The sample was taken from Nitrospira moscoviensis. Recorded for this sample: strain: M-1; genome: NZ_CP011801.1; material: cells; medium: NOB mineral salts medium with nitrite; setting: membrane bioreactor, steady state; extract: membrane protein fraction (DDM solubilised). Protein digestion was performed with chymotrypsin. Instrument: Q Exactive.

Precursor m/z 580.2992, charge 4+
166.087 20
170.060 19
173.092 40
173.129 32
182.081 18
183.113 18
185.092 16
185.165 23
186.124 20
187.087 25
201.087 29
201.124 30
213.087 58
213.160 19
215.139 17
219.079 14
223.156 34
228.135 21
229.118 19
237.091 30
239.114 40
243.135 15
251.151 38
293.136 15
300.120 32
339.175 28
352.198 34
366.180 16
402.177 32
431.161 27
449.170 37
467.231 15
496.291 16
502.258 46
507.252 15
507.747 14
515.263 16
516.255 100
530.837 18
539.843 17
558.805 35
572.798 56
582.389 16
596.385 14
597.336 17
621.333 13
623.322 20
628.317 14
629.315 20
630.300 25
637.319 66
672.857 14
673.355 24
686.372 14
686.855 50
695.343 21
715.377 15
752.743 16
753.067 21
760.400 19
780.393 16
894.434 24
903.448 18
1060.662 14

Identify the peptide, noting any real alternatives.
[Gln->pyro-Glu]-QARPTKNDHIEVWYTHLNL
Assignment confidence: 0.99
Other candidates: none

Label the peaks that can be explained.
228.135 [y_2-18], 229.118 [y_2-17], 339.175 [b_3], 352.198 [internal THL], 366.180 [internal DHI], 402.177 [internal YTH], 496.291 [y_4], 507.252 [b_9-18^2], 507.747 [b_9-17^2], 515.263 [internal YTHL], 516.255 [b_9^2], 572.798 [b_10^2], 597.336 [y_5], 628.317 [y_15^3], 637.319 [b_11^2], 686.855 [b_12^2], 760.400 [y_6]